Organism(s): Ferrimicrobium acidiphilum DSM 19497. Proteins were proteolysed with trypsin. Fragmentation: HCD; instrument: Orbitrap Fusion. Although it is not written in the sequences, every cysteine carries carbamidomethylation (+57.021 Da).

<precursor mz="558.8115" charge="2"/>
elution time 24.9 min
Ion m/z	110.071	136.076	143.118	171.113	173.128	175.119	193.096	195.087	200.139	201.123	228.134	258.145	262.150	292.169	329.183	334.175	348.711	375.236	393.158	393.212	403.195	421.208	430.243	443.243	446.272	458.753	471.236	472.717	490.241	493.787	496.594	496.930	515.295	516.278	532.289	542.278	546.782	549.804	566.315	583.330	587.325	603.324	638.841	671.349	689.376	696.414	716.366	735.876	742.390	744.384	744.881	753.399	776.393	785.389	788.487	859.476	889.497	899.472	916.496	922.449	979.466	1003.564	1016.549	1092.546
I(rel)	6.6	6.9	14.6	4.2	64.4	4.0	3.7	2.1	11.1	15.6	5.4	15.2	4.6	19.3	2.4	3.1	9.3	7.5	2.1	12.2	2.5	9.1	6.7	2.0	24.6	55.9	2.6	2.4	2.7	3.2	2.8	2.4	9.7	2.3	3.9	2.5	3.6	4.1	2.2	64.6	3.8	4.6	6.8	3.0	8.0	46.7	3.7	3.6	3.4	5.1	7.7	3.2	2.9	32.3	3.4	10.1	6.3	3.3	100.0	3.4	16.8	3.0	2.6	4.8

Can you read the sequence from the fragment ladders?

With m/z 558.8115 and charge 2+, the precursor has a neutral mass of 1115.608 Da.

y-ion series, C-terminus onward, starting at 19.018 (water plus a proton):
y1 175.119: +156.101 = R
y2 262.150: +87.031 = S
y3 375.236: +113.086 = L/I
y4 446.272: +71.036 = A
y5 583.330: +137.058 = H
y6 696.414: +113.084 = L/I
y7 859.476: +163.062 = Y
y8 916.496: +57.020 = G
From the end of the y ladder to the whole peptide (MH+): 200.12 = a gap that could be L/I + S, or T + V

b ions: N-terminus first, starting mass one proton (1.007):
b2 201.123: +200.116 = a gap that could be L/I + S, or T + V
b3 258.145: +57.022 = G
b4 421.208: +163.063 = Y
b6 671.349: +250.141 = a gap that could be H + L/I
b7 742.390: +71.041 = A
What remains between the final b ion and the whole peptide (MH+, less water)? 356.22 = a gap of unknown composition

These singly charged ions give only part of the sequence: <200.116>GYLHALSR. Read L as L or I.

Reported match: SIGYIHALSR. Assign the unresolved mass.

- SI: calculated 200.116, observed 200.116
Peptide mass: 1115.609 Da (calculated).

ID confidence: very strong
Peak annotations:
y1: 175.119
y2: 262.150
y3: 375.236
y4: 446.272
y5: 583.330
y5 2+: 292.169
y6: 696.414
y6 2+: 348.711
y7: 859.476
y7 2+: 430.243
y8: 916.496
y8 2+: 458.753
y9 2+: 515.295
b2: 201.123
b3: 258.145
b4: 421.208
b6: 671.349
b7: 742.390
y8-NH3: 899.472
b4-H2O: 403.195
b5-H2O: 516.278
a2: 173.128
a4: 393.212
precursor-H2O 2+: 549.804
internal-IG-CO: 143.118
internal-IG: 171.113
internal-IGY: 334.175
internal-GYIH: 471.236
immonium H: 110.071
immonium Y: 136.076